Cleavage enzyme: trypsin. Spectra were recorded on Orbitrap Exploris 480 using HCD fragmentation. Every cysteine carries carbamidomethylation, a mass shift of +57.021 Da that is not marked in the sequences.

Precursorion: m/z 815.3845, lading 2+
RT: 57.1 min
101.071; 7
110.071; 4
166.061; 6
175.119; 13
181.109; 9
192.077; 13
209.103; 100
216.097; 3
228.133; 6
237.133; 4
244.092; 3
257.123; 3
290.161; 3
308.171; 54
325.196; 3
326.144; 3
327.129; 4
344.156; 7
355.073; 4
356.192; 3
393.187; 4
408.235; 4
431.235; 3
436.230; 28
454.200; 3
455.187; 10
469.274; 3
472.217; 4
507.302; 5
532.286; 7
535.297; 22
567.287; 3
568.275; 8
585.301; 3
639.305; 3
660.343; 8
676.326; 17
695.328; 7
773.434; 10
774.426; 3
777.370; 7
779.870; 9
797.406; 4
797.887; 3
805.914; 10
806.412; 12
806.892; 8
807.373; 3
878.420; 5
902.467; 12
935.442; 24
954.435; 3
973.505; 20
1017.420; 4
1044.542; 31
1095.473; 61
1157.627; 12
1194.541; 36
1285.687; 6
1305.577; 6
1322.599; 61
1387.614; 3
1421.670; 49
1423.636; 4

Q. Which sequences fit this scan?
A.
1. AHVQVCGTTPCMLR, probability 99%

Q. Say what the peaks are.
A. y1 175.119, y5 676.326, y6 777.370, y7 878.420, y8 935.442, y9 1095.473, y10 1194.541, y11 1322.599, y12 1421.670, y13++ 779.870, b2 209.103, b3 308.171, b4 436.230, b5 535.297, b6 695.328, y11-NH3 1305.577, b3-H2O 290.161, a2 181.109, a4 408.235, a5 507.302, internal-VQ 228.133, internal-HV 237.133, immonium Q 101.071, immonium H 110.071
Probably co-isolated: QSQQLAAELQTQQR (2+, m/z 814.92): b2 216.097, b3 344.156, y3 431.235, b4 472.217, y4 532.286, b5 585.301, y5 660.343, y7 902.467, y8 973.505, y9 1044.542, y10 1157.627, y11 1285.687